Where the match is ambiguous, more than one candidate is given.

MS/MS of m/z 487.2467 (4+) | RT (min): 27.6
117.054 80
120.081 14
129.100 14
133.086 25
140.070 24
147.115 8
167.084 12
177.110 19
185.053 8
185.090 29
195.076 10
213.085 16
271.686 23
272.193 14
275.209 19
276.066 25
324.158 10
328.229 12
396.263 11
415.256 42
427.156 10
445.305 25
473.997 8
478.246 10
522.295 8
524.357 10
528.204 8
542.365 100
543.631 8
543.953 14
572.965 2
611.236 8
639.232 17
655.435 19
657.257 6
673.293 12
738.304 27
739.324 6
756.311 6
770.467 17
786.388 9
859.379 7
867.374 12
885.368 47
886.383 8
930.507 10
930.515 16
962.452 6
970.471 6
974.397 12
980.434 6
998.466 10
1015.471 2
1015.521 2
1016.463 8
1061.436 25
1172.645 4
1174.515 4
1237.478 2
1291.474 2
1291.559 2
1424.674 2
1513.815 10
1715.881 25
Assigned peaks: imm. F (120.081), y1 (147.115), b2-H2O (213.085), y5²⁺ (271.686), y2 (275.209), int(C(+57.02)D) (276.066), y6²⁺ (328.229), int(PGLK) (396.263), int(SDSH) (427.156), y4 (445.305), y9²⁺ (522.295), y5 (542.365), y14³⁺ (543.631), b6-H2O (639.232), b6 (657.257), b7-H2O (738.304), b7 (756.311), y7 (770.467), b8-H2O (885.368), y8 (930.507), b9-H2O (998.466), b9 (1016.463), y10-H2O (1172.645), y13 (1513.815), y15 (1715.881)
Peptide: ETSDSHVFIC(+57.02)DLPGLKK
Conf.: confident, 99%
Alternative assignments: none
PTMs: carbamidomethylation on C10
Chemical formula: C85H136N22O28S
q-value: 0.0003
Protein's organism: Cicer arietinum
Observed mass: 1944.958 Da
Stretches of unproven order: E1-T2, S5-H6, G14-L15

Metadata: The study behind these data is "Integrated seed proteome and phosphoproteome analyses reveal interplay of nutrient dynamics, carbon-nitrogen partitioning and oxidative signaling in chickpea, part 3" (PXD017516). Organism of origin: Cicer arietinum. Phosphoproteome study of chickpea seeds across three sequential developmental phases (nutrient synthesis, accumulation and utilization), spanning the photoheterotrophic developing seed to mature and germinating seeds. TiO2-enriched phosphopeptides from each phase were analysed in triplicate. Conditions of this sample: material: seed; extract: TiO2 phosphopeptide enrichment. Proteolysis was carried out with trypsin. The instrument used was TripleTOF 6600.